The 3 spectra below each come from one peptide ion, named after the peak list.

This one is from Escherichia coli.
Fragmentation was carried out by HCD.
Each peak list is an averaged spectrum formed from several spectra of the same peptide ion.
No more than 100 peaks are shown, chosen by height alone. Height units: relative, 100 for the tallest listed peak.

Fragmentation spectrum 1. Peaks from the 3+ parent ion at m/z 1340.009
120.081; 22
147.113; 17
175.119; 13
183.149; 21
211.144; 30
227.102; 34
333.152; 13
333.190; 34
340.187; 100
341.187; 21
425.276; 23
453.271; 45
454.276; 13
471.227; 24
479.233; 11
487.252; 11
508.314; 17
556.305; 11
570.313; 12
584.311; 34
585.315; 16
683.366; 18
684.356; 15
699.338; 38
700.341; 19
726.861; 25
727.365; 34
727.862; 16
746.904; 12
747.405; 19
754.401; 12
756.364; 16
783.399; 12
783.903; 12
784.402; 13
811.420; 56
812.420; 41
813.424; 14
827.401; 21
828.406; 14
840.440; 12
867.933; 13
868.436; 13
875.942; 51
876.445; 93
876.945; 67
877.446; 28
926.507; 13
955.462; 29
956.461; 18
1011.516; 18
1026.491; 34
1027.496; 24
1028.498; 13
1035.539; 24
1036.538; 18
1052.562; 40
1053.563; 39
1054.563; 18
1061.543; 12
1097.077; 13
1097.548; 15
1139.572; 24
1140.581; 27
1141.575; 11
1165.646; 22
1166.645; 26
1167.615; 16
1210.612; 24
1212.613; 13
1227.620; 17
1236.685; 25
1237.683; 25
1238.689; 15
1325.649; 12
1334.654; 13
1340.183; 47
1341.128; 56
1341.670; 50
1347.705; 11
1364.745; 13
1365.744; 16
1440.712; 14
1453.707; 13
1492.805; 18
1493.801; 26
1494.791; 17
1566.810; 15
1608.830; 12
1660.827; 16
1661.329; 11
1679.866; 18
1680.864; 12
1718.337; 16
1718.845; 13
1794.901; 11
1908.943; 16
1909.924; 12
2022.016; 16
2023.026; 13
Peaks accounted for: 120.081 imm F, 147.113 y1, 183.149 a2, 211.144 b2, 227.102 int(PE), 333.152 int(NAF), 333.190 y2, 340.187 b3, 341.187 b3 isotope, 425.276 a4, 453.271 b4, 454.276 b4 isotope, 471.227 int(PELM), 584.311 b5, 585.315 b5 isotope, 683.366 y5, 699.338 b6, 700.341 b6 isotope, 746.904 y14++, 747.405 y14++ isotope, 754.401 y6, 756.364 b7, 811.420 y7, 812.420 y7 isotope, 813.424 y7 2nd isotope, 827.401 b8, 828.406 b8 isotope, 955.462 b9, 956.461 b9 isotope, 1011.516 y19++, 1026.491 b10, 1027.496 b10 isotope, 1028.498 b10 2nd isotope, 1035.539 y9-NH3, 1036.538 y9-NH3 isotope, 1052.562 y9, 1053.563 y9 isotope, 1054.563 y9 2nd isotope, 1139.572 b11, 1140.581 b11 isotope, 1141.575 b11 2nd isotope, 1165.646 y10, 1166.645 y10 isotope, 1210.612 b12, 1236.685 y11, 1237.683 y11 isotope, 1238.689 y11 2nd isotope, 1364.745 y12, 1365.744 y12 isotope, 1492.805 y14, 1493.801 y14 isotope, 1494.791 y14 2nd isotope, 2022.016 y19, 2023.026 y19 isotope
Sequence: LPELMN(+0.98)GAQALANQINAFVLN(+0.98)DADGAQAIQLGANHVWK
Probability correct: 95%
Runners-up: none
Residues whose order the peaks leave open: L1-P2, N13-V19, L20-D24, G25-A26, Q30-L31, N34-V36

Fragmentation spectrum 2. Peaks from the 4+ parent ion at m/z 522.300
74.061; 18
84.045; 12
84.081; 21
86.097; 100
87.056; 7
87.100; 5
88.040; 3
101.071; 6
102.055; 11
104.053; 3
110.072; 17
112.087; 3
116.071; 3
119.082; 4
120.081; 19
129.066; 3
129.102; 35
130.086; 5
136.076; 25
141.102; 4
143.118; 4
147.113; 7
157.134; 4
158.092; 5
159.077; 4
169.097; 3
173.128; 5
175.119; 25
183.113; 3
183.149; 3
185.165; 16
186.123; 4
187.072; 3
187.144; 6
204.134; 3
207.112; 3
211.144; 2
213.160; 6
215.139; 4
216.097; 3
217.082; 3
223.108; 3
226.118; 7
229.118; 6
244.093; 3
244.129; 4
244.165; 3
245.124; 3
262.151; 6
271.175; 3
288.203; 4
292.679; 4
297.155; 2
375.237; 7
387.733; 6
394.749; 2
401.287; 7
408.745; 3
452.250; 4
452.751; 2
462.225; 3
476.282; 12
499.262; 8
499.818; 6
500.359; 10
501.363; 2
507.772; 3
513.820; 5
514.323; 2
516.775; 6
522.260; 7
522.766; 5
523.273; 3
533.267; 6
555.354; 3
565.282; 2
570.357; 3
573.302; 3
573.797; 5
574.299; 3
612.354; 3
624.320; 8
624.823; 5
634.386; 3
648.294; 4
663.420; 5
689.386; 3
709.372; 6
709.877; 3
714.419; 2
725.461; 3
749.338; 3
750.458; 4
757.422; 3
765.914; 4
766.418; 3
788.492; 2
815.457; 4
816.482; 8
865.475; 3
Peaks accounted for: 74.061 imm T, 84.045 imm E-H2O, 86.097 imm L/I, 87.056 imm N, 87.100 imm L/I isotope, 101.071 imm Q, 102.055 imm E, 110.072 imm H, 112.087 imm R-NH3, 158.092 y1-NH3, 175.119 y1, 185.165 a2, 213.160 b2, 245.124 y2-NH3, 262.151 y2, 375.237 y3, 408.745 b7++, 476.282 y4, 570.357 b10++, 634.386 b11++, 788.492 a7, 816.482 b7
Sequence: LVVRPNHPLLQEN(+0.98)VTLSR
Probability correct: 98%
Runners-up: none
Residues whose order the peaks leave open: L1-V2, V3-H7, P8-L10, E12-V14

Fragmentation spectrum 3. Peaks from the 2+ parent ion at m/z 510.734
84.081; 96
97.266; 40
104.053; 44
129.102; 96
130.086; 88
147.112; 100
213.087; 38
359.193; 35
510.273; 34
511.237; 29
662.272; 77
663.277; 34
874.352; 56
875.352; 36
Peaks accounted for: 84.081 imm K-NH3, 104.053 imm M, 129.102 y1-H2O, 130.086 y1-NH3, 147.112 y1, 213.087 int(PD), 359.193 y3, 662.272 b5, 663.277 b5 isotope, 874.352 b7, 875.352 b7 isotope
Sequence: MMRENPDK
Probability correct: 90%
Runners-up: none
Residues whose order the peaks leave open: M1-N5, P6-D7